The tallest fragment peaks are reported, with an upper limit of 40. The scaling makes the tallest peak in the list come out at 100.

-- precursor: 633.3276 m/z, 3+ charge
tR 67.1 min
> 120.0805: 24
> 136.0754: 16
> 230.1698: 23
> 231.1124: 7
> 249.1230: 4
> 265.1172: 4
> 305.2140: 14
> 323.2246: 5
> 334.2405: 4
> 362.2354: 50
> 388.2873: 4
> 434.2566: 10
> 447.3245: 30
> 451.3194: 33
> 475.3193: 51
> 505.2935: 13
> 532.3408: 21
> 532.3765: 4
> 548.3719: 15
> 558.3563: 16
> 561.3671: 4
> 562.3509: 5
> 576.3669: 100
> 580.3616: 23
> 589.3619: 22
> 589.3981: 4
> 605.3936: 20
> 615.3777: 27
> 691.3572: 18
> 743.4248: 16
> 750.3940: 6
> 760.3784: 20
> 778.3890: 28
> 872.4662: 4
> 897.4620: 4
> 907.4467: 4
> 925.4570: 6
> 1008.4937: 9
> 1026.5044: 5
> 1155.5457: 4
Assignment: [+304.2071]-EAEGSFTEYEK[+304.2071] - confident, 99%
Chemical formula: C72[13C]14H130N14[15N]4O29; Calculated mass: 1896.9602 Da; Error: +0.4 ppm; Intensity explained: 39%; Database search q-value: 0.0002; Species: Mus musculus; Precursor neutral mass: 1896.961 Da; Stretches of unproven order: E3-G4
Fragment matches:
imm(F): 120.0805
imm(Y): 136.0754
tag ion: 305.2140
b(1): 434.2566
y(1): 451.3194
b(2): 505.2935
y(2)-H2O: 562.3509
y(2): 580.3616
b(4): 691.3572
y(3): 743.4248
a(5): 750.3940
b(5)-H2O: 760.3784
b(5): 778.3890
y(4): 872.4662
a(6): 897.4620
b(6)-H2O: 907.4467
b(6): 925.4570
b(7)-H2O: 1008.4937
b(7): 1026.5044
b(8): 1155.5457

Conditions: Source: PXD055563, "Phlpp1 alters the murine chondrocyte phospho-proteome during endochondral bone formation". The sample was obtained from Mus musculus. Experimental condition: material: chondrocytes; extract: total protein (unenriched); fraction: 02. The digest was prepared with trypsin. The instrument used was Orbitrap Fusion Lumos.